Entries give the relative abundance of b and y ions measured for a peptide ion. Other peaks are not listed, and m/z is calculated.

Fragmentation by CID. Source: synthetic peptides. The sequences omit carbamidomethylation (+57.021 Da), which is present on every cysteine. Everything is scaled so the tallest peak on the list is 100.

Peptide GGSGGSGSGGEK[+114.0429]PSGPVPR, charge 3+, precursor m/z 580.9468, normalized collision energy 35
569.304 (100) y10 2+
355.203 (82) y7 2+
709.399 (78) y7
516.721 (37) b12 2+
669.842 (28) y13 2+
741.868 (22) y15 2+
476.272 (20) y8 2+
525.314 (20) y5
713.358 (19) y14 2+
770.379 (19) y16 2+
468.293 (18) y4
597.815 (16) y11 2+
641.331 (14) y12 2+
1032.434 (14) b12
612.346 (12) y6
272.172 (7) y2
637.274 (5) b15 2+
813.895 (5) y17 2+
661.254 (4) b10
790.296 (4) b11
234.650 (3) y4 2+
460.179 (3) b7
547.211 (3) b8
565.247 (3) b13 2+
608.763 (3) b14 2+
735.334 (3) b17 2+
202.082 (2) b3
259.104 (2) b4
316.125 (2) b5
403.157 (2) b6
540.793 (2) y9 2+
951.537 (1) y8

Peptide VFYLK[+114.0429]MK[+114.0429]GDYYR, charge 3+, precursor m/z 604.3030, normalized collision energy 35
782.882 (100) y10 2+
673.294 (47) y5
569.807 (29) b7 2+
523.292 (28) b4
701.351 (28) y9 2+
644.809 (25) y8 2+
856.417 (25) y11 2+
247.144 (21) b2
458.220 (14) y6 2+
410.207 (13) b3
765.429 (10) b5
501.246 (7) y3
616.273 (7) y4
896.470 (7) b6
737.363 (5) b10 2+
655.832 (3) b9 2+
1046.472 (3) y7
338.182 (2) y2
383.218 (2) b5 2+
448.739 (2) b6 2+
915.432 (2) y6
598.318 (1) b8 2+
818.895 (1) b11 2+

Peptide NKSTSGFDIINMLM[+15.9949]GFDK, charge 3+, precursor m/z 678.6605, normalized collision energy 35
971.432 (100) y8
944.434 (74) b17 2+
466.230 (64) y4
784.876 (62) b14 2+
886.921 (62) b16 2+
726.349 (58) y6
532.275 (50) b10 2+
613.265 (49) y5
950.458 (42) b9
542.762 (33) y9 2+
589.296 (32) b11 2+
486.220 (29) y8 2+
857.390 (28) y7
262.140 (27) y2
518.257 (27) b5
654.816 (27) b12 2+
837.374 (25) b8
475.733 (22) b9 2+
1063.542 (20) b10
1084.517 (19) y9
711.358 (18) b13 2+
813.387 (14) b15 2+
656.817 (12) y11 2+
896.418 (12) y16 2+
243.145 (10) b2
409.208 (10) y3
599.304 (10) y10 2+
419.190 (8) b8 2+
722.347 (8) b7
363.678 (7) y6 2+
575.278 (7) b6
429.198 (6) y7 2+
431.225 (6) b4
960.466 (6) y17 2+
758.862 (4) y13 2+
802.378 (3) y14 2+
1177.585 (3) b11
233.618 (2) y4 2+
1308.625 (2) b12
1312.628 (2) y11
205.108 (1) y3 2+
288.143 (1) b6 2+
730.352 (1) y12 2+
1197.601 (1) y10

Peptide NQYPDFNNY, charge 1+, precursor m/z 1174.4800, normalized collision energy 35
769.315 (100) y6
932.378 (53) y7
765.320 (8) b6
993.406 (8) b8
879.363 (6) b7
406.172 (3) b3
1060.437 (3) y8
557.235 (2) y4
618.252 (2) b5

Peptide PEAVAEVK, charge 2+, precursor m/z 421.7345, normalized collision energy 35
616.366 (100) y6
246.181 (65) y2
597.288 (50) b6
227.103 (32) b2
745.409 (28) y7
298.140 (16) b3
545.329 (16) y5
446.261 (14) y4
397.208 (11) b4
147.113 (9) y1
696.356 (7) b7
468.245 (4) b5
375.224 (2) y3

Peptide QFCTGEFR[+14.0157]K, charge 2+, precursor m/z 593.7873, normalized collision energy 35
911.440 (100) y7
520.735 (88) b8 2+
464.298 (85) y3
650.362 (68) y5
751.410 (67) y6
529.758 (54) y8 2+
456.224 (53) y7 2+
276.134 (27) b2
436.165 (25) b3
537.213 (22) b4
1040.462 (19) b8
1058.509 (16) y8
317.230 (11) y2
723.277 (9) b6
376.208 (6) y6 2+